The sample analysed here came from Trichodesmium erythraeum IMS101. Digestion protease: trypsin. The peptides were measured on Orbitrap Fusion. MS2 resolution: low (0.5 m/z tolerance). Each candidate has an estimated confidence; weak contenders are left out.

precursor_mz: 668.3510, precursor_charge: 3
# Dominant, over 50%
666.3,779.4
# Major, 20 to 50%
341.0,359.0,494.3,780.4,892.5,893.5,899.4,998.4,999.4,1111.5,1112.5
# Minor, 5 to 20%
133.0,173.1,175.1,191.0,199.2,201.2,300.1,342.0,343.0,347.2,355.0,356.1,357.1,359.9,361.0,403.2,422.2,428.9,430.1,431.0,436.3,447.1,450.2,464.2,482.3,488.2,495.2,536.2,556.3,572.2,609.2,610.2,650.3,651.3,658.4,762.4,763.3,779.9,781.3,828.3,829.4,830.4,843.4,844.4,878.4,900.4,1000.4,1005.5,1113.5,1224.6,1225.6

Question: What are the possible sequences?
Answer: AFQDAGHTAVLIIGDFTAR
Chance of being right: 99%

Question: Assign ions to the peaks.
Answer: 666.3: y6; 779.4: y7; 494.3: y4; 998.4: b10; 1111.5: b11; 892.5: y8; 899.4: b9; 609.2: y5; 175.1: y1; 495.2: y4 isotope; 900.4: b9 isotope; 191.0: a2; 829.4: y16++ or b16++; 1005.5: y9; 828.3: b8; 572.2: b6-H2O; 762.4: y7-NH3 or y15-H2O++; 610.2: y5 isotope; 450.2: b9++; 1224.6: b12; 556.3: b11++

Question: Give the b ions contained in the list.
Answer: b8, b9, b10, b11 and b12.

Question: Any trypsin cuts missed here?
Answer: The peptide contains none.

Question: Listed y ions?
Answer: y1, y4, y5, y6, y7, y8 and y9.

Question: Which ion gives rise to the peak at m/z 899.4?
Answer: The peak at m/z 899.4 is b9: the first 9 residues (AFQDAGHTA), charge 1+.